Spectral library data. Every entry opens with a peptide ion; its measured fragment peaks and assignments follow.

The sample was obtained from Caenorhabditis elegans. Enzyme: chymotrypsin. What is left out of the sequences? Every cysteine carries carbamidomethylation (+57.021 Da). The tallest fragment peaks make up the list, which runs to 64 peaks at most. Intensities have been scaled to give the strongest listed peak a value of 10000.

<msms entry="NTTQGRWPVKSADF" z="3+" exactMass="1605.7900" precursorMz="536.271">
<ions>
<ion mz="143.082" y="5762"/>
<ion mz="159.077" y="3052"/>
<ion mz="159.092" y="4104" assignment="imm. W"/>
<ion mz="166.086" y="9619" assignment="y1+"/>
<ion mz="171.077" y="6299"/>
<ion mz="180.113" y="1465"/>
<ion mz="185.092" y="2146"/>
<ion mz="187.072" y="1611"/>
<ion mz="188.103" y="10000" assignment="a2+"/>
<ion mz="195.077" y="1729"/>
<ion mz="198.088" y="1595" assignment="b2-H2O+"/>
<ion mz="216.098" y="7183" assignment="b2+"/>
<ion mz="226.119" y="1611"/>
<ion mz="230.114" y="2460"/>
<ion mz="235.108" y="1749"/>
<ion mz="239.067" y="1815"/>
<ion mz="274.104" y="4414" assignment="int(SAD)"/>
<ion mz="281.114" y="7925" assignment="y2+"/>
<ion mz="402.199" y="4189" assignment="int(KSAD)"/>
<ion mz="443.237" y="3027" assignment="int(TQGR)"/>
<ion mz="567.279" y="7300" assignment="y5+"/>
<ion mz="588.829" y="1522"/>
<ion mz="596.331" y="1692"/>
<ion mz="598.322" y="3115" assignment="int(PVKSAD)"/>
<ion mz="629.316" y="2876"/>
<ion mz="636.829" y="1729" assignment="y11-H2O++"/>
<ion mz="666.346" y="2257" assignment="y6+"/>
<ion mz="672.406" y="2351"/>
<ion mz="724.391" y="3291"/>
<ion mz="740.349" y="1611"/>
<ion mz="743.442" y="1626"/>
<ion mz="763.400" y="7139" assignment="y7+"/>
<ion mz="797.443" y="5420"/>
<ion mz="825.438" y="9521"/>
<ion mz="842.464" y="3047"/>
<ion mz="852.484" y="3506"/>
<ion mz="857.485" y="3108"/>
<ion mz="892.446" y="2168"/>
<ion mz="908.476" y="2208"/>
<ion mz="926.486" y="2296"/>
<ion mz="936.472" y="3450"/>
<ion mz="939.516" y="1770"/>
<ion mz="949.482" y="1497" assignment="y8+"/>
<ion mz="953.530" y="5347"/>
<ion mz="992.543" y="1458"/>
<ion mz="997.524" y="4673"/>
<ion mz="1010.555" y="1849"/>
<ion mz="1015.535" y="1656"/>
<ion mz="1040.566" y="3401"/>
<ion mz="1111.604" y="1598"/>
<ion mz="1125.583" y="3718"/>
<ion mz="1162.603" y="8999" assignment="y10+"/>
<ion mz="1177.652" y="3711"/>
<ion mz="1201.634" y="1617"/>
<ion mz="1226.632" y="4915"/>
<ion mz="1244.643" y="2195"/>
<ion mz="1273.640" y="5142" assignment="y11-NH3+"/>
<ion mz="1290.662" y="4661" assignment="y11+"/>
<ion mz="1373.702" y="1862" assignment="y12-H2O+"/>
<ion mz="1391.710" y="7773" assignment="y12+"/>
<ion mz="1413.721" y="2218"/>
<ion mz="1492.757" y="1763" assignment="y13+"/>
<ion mz="1502.741" y="2288"/>
<ion mz="1543.774" y="1953"/>
</ions>
</msms>
Match confidence: 99%

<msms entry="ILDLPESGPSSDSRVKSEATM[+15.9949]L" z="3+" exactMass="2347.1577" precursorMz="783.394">
<ions>
<ion mz="199.108" y="1654" assignment="int(PE-CO)"/>
<ion mz="199.181" y="4551" assignment="a2+"/>
<ion mz="201.124" y="1094" assignment="int(LD-CO)"/>
<ion mz="215.139" y="611" assignment="y2-CH4SO+"/>
<ion mz="227.103" y="2341" assignment="int(PE)"/>
<ion mz="227.176" y="2786" assignment="b2+"/>
<ion mz="229.119" y="1047" assignment="int(LD)"/>
<ion mz="249.091" y="493" assignment="int(TM[+15.9949])"/>
<ion mz="279.138" y="1361" assignment="y2+"/>
<ion mz="314.135" y="1266" assignment="int(PES)"/>
<ion mz="342.203" y="10000" assignment="b3+"/>
<ion mz="371.157" y="512" assignment="int(PESG)"/>
<ion mz="380.186" y="743" assignment="y3+"/>
<ion mz="427.293" y="797"/>
<ion mz="757.302" y="996"/>
<ion mz="1000.432" y="408"/>
<ion mz="1073.597" y="1099" assignment="y10-CH4SO+"/>
<ion mz="1099.506" y="424"/>
<ion mz="1137.595" y="1073" assignment="y10+"/>
<ion mz="1217.579" y="432"/>
<ion mz="1227.597" y="1650"/>
<ion mz="1252.620" y="394" assignment="y11+"/>
<ion mz="1275.653" y="376" assignment="y12-CH4SO+"/>
<ion mz="1288.616" y="460"/>
<ion mz="1302.630" y="358"/>
<ion mz="1339.653" y="351" assignment="y12+"/>
<ion mz="1385.669" y="378"/>
<ion mz="1389.662" y="673"/>
<ion mz="1443.674" y="1603"/>
<ion mz="1459.740" y="1351" assignment="y14-CH4SO+"/>
<ion mz="1472.702" y="665"/>
<ion mz="1486.712" y="536"/>
<ion mz="1496.701" y="354"/>
<ion mz="1514.711" y="1798"/>
<ion mz="1516.762" y="1365" assignment="y15-CH4SO+"/>
<ion mz="1523.739" y="1278" assignment="y14+"/>
<ion mz="1554.712" y="409"/>
<ion mz="1580.758" y="1526" assignment="y15+"/>
<ion mz="1585.786" y="641"/>
<ion mz="1597.749" y="784"/>
<ion mz="1603.795" y="2896" assignment="y16-CH4SO+"/>
<ion mz="1615.758" y="1667"/>
<ion mz="1649.786" y="399" assignment="y16-H2O+"/>
<ion mz="1667.793" y="2271" assignment="y16+"/>
<ion mz="1680.788" y="609"/>
<ion mz="1698.796" y="1165"/>
<ion mz="1714.827" y="471"/>
<ion mz="1716.807" y="822"/>
<ion mz="1732.834" y="741" assignment="y17-CH4SO+"/>
<ion mz="1744.786" y="363"/>
<ion mz="1762.795" y="1038"/>
<ion mz="1778.829" y="359" assignment="y17-H2O+"/>
<ion mz="1780.806" y="879"/>
<ion mz="1793.870" y="641"/>
<ion mz="1796.835" y="935" assignment="y17+"/>
<ion mz="1811.883" y="1604"/>
<ion mz="1829.892" y="6099" assignment="y18-CH4SO+"/>
<ion mz="1857.866" y="423"/>
<ion mz="1875.880" y="1326" assignment="y18-H2O+"/>
<ion mz="1893.888" y="8179" assignment="y18+"/>
<ion mz="1942.974" y="499" assignment="y19-CH4SO+"/>
<ion mz="2006.972" y="958" assignment="y19+"/>
<ion mz="2058.000" y="727" assignment="y20-CH4SO+"/>
<ion mz="2122.009" y="753" assignment="y20+"/>
</ions>
</msms>
Match confidence: 99%

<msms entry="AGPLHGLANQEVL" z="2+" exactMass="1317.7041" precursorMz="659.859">
<ions>
<ion mz="132.077" y="458"/>
<ion mz="132.102" y="910" assignment="y1+"/>
<ion mz="183.113" y="529"/>
<ion mz="186.087" y="497" assignment="int(AN)"/>
<ion mz="201.124" y="799" assignment="int(EV-CO)"/>
<ion mz="226.083" y="614"/>
<ion mz="226.119" y="648" assignment="b3+"/>
<ion mz="229.119" y="538" assignment="int(EV)"/>
<ion mz="231.171" y="2622" assignment="y2+"/>
<ion mz="240.098" y="524" assignment="int(QE-H2O)"/>
<ion mz="241.082" y="1367"/>
<ion mz="243.109" y="1339" assignment="int(NQ)"/>
<ion mz="251.103" y="431"/>
<ion mz="258.109" y="1611" assignment="int(QE)"/>
<ion mz="297.120" y="483"/>
<ion mz="311.208" y="569"/>
<ion mz="314.146" y="556" assignment="int(ANQ)"/>
<ion mz="355.125" y="679"/>
<ion mz="372.152" y="916" assignment="int(NQE)"/>
<ion mz="379.209" y="428" assignment="int(HGLA)"/>
<ion mz="405.225" y="479" assignment="int(GPLH)"/>
<ion mz="426.163" y="409"/>
<ion mz="448.267" y="1492" assignment="a5+"/>
<ion mz="471.252" y="556"/>
<ion mz="476.262" y="3293" assignment="b5+"/>
<ion mz="518.309" y="453" assignment="int(PLHGL)"/>
<ion mz="533.284" y="1774" assignment="b6+"/>
<ion mz="535.774" y="583" assignment="b11-H2O++"/>
<ion mz="547.336" y="398"/>
<ion mz="575.331" y="605"/>
<ion mz="589.346" y="606" assignment="int(PLHGLA)"/>
<ion mz="618.373" y="2212" assignment="a7+"/>
<ion mz="621.311" y="632"/>
<ion mz="646.368" y="6240" assignment="b7+"/>
<ion mz="689.411" y="1438" assignment="a8+"/>
<ion mz="699.394" y="404" assignment="b8-H2O+"/>
<ion mz="703.390" y="1165"/>
<ion mz="717.405" y="6558" assignment="b8+"/>
<ion mz="720.416" y="758"/>
<ion mz="743.384" y="519"/>
<ion mz="750.354" y="922"/>
<ion mz="760.411" y="889"/>
<ion mz="777.438" y="454"/>
<ion mz="786.427" y="2114"/>
<ion mz="803.453" y="1014" assignment="a9+"/>
<ion mz="814.422" y="2764" assignment="b9-NH3+"/>
<ion mz="831.449" y="10000" assignment="b9+"/>
<ion mz="848.475" y="6436"/>
<ion mz="871.444" y="1107"/>
<ion mz="888.469" y="957"/>
<ion mz="897.460" y="404"/>
<ion mz="914.486" y="1002"/>
<ion mz="931.512" y="1178" assignment="a10+"/>
<ion mz="942.481" y="3706" assignment="b10-NH3+"/>
<ion mz="955.465" y="619"/>
<ion mz="959.506" y="9678" assignment="b10+"/>
<ion mz="983.459" y="546"/>
<ion mz="1000.487" y="648"/>
<ion mz="1017.512" y="608"/>
<ion mz="1026.502" y="822"/>
<ion mz="1043.529" y="1394"/>
<ion mz="1060.555" y="1631" assignment="a11+"/>
<ion mz="1071.524" y="3101" assignment="b11-NH3+"/>
<ion mz="1088.550" y="8340" assignment="b11+"/>
</ions>
</msms>
Match confidence: 99%

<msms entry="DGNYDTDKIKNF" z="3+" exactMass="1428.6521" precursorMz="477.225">
<ions>
<ion mz="127.050" y="3833"/>
<ion mz="129.102" y="8955"/>
<ion mz="130.050" y="1472"/>
<ion mz="136.076" y="10000" assignment="imm. Y"/>
<ion mz="145.061" y="5098" assignment="a2+"/>
<ion mz="147.077" y="3459"/>
<ion mz="155.045" y="1849" assignment="b2-H2O+"/>
<ion mz="166.087" y="4475" assignment="y1+"/>
<ion mz="172.072" y="1876"/>
<ion mz="173.056" y="4128" assignment="b2+"/>
<ion mz="188.071" y="1503"/>
<ion mz="207.113" y="1208"/>
<ion mz="217.082" y="1646"/>
<ion mz="221.092" y="1276"/>
<ion mz="224.067" y="1304"/>
<ion mz="226.119" y="2769"/>
<ion mz="233.092" y="3506"/>
<ion mz="242.187" y="1819"/>
<ion mz="244.130" y="2173"/>
<ion mz="246.077" y="2367"/>
<ion mz="250.119" y="4084"/>
<ion mz="252.062" y="883"/>
<ion mz="261.088" y="1533"/>
<ion mz="263.103" y="3442" assignment="y2-NH3+"/>
<ion mz="269.089" y="935" assignment="b3-H2O+"/>
<ion mz="278.114" y="1049"/>
<ion mz="279.098" y="2573"/>
<ion mz="280.130" y="3364" assignment="y2+"/>
<ion mz="287.099" y="1161" assignment="b3+"/>
<ion mz="290.114" y="2207"/>
<ion mz="303.146" y="2213"/>
<ion mz="327.167" y="870" assignment="int(TDK-H2O)"/>
<ion mz="339.203" y="889"/>
<ion mz="345.120" y="1587"/>
<ion mz="345.178" y="1161" assignment="int(TDK)"/>
<ion mz="370.104" y="1487"/>
<ion mz="387.131" y="1389"/>
<ion mz="391.199" y="1070" assignment="y3-NH3+"/>
<ion mz="413.146" y="911"/>
<ion mz="442.194" y="1114"/>
<ion mz="458.262" y="2367" assignment="int(TDKI)"/>
<ion mz="460.204" y="1355" assignment="int(DTDK)"/>
<ion mz="521.309" y="2632" assignment="y4+"/>
<ion mz="555.278" y="1495"/>
<ion mz="586.356" y="920"/>
<ion mz="595.357" y="2250"/>
<ion mz="631.285" y="1599"/>
<ion mz="649.404" y="3306" assignment="y5+"/>
<ion mz="682.389" y="1339"/>
<ion mz="700.399" y="1652"/>
<ion mz="708.441" y="1969"/>
<ion mz="718.412" y="999"/>
<ion mz="736.352" y="1445"/>
<ion mz="747.404" y="931" assignment="y6-NH3+"/>
<ion mz="764.431" y="2607" assignment="y6+"/>
<ion mz="797.416" y="1321"/>
<ion mz="807.508" y="872"/>
<ion mz="815.441" y="5527"/>
<ion mz="865.479" y="5068" assignment="y7+"/>
<ion mz="945.470" y="931"/>
<ion mz="962.495" y="915" assignment="y8-H2O+"/>
<ion mz="978.491" y="1009"/>
<ion mz="980.505" y="5010" assignment="y8+"/>
<ion mz="1143.570" y="1791" assignment="y9+"/>
</ions>
</msms>
Match confidence: 99%

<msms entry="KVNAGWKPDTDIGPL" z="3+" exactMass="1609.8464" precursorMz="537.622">
<ions>
<ion mz="155.081" y="1929" assignment="int(GP)"/>
<ion mz="159.092" y="828" assignment="imm. W"/>
<ion mz="166.086" y="335"/>
<ion mz="183.149" y="747"/>
<ion mz="185.092" y="375" assignment="int(PD-CO)"/>
<ion mz="188.071" y="718"/>
<ion mz="199.180" y="297"/>
<ion mz="201.124" y="1323" assignment="int(DI-CO)"/>
<ion mz="205.097" y="346"/>
<ion mz="210.160" y="273" assignment="b2-H2O+"/>
<ion mz="213.087" y="1825" assignment="int(PD)"/>
<ion mz="217.082" y="457" assignment="int(DT)"/>
<ion mz="228.171" y="521" assignment="b2+"/>
<ion mz="229.118" y="463" assignment="int(DI)"/>
<ion mz="229.155" y="10000" assignment="y2+"/>
<ion mz="243.109" y="335" assignment="int(NAG)"/>
<ion mz="286.176" y="1337" assignment="y3+"/>
<ion mz="296.124" y="362" assignment="int(PDT-H2O)"/>
<ion mz="300.112" y="272"/>
<ion mz="314.135" y="944" assignment="int(PDT)"/>
<ion mz="325.187" y="481" assignment="b3-NH3+"/>
<ion mz="342.214" y="436" assignment="b3+"/>
<ion mz="385.255" y="421" assignment="a4+"/>
<ion mz="401.193" y="452"/>
<ion mz="411.151" y="526"/>
<ion mz="413.251" y="431" assignment="b4+"/>
<ion mz="429.162" y="3547" assignment="int(PDTD)"/>
<ion mz="429.189" y="490" assignment="int(NAGW)"/>
<ion mz="446.188" y="515"/>
<ion mz="470.273" y="529" assignment="b5+"/>
<ion mz="514.251" y="412"/>
<ion mz="528.255" y="326"/>
<ion mz="542.246" y="640" assignment="int(PDTDI)"/>
<ion mz="557.257" y="512"/>
<ion mz="589.291" y="307"/>
<ion mz="599.267" y="563" assignment="int(PDTDIG)"/>
<ion mz="628.356" y="969" assignment="a6+"/>
<ion mz="656.351" y="3049" assignment="b6+"/>
<ion mz="673.377" y="742"/>
<ion mz="713.368" y="276"/>
<ion mz="727.362" y="1733"/>
<ion mz="756.363" y="1488"/>
<ion mz="784.446" y="1541" assignment="b7+"/>
<ion mz="800.356" y="428"/>
<ion mz="824.442" y="305"/>
<ion mz="841.465" y="2267"/>
<ion mz="869.446" y="538"/>
<ion mz="909.529" y="345"/>
<ion mz="970.460" y="339"/>
<ion mz="985.434" y="855"/>
<ion mz="996.525" y="905" assignment="b9+"/>
<ion mz="1053.544" y="407"/>
<ion mz="1079.564" y="817" assignment="b10-H2O+"/>
<ion mz="1084.507" y="311"/>
<ion mz="1097.573" y="817" assignment="b10+"/>
<ion mz="1155.542" y="290"/>
<ion mz="1194.589" y="1035" assignment="b11-H2O+"/>
<ion mz="1212.601" y="6802" assignment="b11+"/>
<ion mz="1251.618" y="354"/>
<ion mz="1269.623" y="1656"/>
<ion mz="1297.691" y="657"/>
<ion mz="1354.710" y="876" assignment="a13+"/>
<ion mz="1364.695" y="605" assignment="b13-H2O+"/>
<ion mz="1382.705" y="851" assignment="b13+"/>
</ions>
</msms>
Match confidence: 99%